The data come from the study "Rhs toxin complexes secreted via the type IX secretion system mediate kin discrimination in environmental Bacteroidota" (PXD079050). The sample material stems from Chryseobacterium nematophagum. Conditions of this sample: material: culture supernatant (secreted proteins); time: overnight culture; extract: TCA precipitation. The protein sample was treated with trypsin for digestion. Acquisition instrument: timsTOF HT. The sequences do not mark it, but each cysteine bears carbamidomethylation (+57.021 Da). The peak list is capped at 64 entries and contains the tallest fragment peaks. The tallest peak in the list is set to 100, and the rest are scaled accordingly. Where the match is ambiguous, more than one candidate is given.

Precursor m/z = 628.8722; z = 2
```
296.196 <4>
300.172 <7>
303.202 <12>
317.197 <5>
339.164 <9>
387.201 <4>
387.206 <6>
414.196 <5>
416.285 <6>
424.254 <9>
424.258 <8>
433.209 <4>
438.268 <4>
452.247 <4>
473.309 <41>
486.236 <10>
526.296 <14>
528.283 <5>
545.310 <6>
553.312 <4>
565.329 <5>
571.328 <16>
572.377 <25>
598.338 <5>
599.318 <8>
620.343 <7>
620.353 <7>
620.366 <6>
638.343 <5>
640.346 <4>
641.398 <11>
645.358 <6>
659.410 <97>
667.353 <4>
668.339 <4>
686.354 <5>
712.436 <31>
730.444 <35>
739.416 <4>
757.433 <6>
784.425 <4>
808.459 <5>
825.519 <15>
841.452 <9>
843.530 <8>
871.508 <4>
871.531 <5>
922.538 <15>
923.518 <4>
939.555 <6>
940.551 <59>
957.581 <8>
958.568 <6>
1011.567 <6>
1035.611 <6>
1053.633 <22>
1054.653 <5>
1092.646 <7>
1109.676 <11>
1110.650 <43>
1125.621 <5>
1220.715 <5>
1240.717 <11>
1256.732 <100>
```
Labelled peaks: no ion series assigned
Suggested sequence: unidentified
Observed mass: 1255.730 Da